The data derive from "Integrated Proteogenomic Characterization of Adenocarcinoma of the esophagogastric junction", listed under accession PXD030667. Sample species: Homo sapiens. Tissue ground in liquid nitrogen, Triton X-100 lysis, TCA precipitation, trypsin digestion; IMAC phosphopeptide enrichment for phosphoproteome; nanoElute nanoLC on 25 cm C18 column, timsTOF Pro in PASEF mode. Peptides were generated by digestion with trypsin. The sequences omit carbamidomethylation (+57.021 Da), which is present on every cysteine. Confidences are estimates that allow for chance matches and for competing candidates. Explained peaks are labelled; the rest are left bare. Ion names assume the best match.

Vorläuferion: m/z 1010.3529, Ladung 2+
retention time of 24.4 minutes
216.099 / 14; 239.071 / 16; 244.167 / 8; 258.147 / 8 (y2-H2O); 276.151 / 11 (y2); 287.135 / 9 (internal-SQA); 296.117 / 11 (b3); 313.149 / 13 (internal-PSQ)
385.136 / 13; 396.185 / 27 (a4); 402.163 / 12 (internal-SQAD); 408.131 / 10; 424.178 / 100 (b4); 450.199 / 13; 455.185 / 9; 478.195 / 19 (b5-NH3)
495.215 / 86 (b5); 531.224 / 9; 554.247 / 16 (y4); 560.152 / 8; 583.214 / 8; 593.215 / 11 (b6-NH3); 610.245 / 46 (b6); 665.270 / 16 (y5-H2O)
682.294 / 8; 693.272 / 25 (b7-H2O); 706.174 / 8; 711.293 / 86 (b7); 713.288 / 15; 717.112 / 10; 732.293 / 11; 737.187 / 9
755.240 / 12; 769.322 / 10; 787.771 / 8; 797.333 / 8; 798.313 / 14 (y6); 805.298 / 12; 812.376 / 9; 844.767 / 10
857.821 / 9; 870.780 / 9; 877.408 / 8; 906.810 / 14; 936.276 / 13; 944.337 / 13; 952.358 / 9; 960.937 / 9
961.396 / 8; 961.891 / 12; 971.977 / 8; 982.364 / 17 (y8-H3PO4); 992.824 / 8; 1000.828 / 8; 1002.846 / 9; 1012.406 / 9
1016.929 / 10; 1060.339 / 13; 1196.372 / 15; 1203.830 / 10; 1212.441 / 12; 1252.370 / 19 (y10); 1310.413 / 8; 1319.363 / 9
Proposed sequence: (pyro)-QPSQADTGGDDS(ph)DEDYEK
Conf.: very likely
Next best: (pyro)-QPSQADT(ph)GGDDSDEDYEK [long shot]
Too few site-determining ions to place the modification firmly.
Precursor error: +0.5 ppm; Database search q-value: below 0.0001; Precursor neutral mass: 2018.691 Da; Residues the ladder does not order: Q1-S3, G9-S12, D13-E14, D15-Y16, E17-K18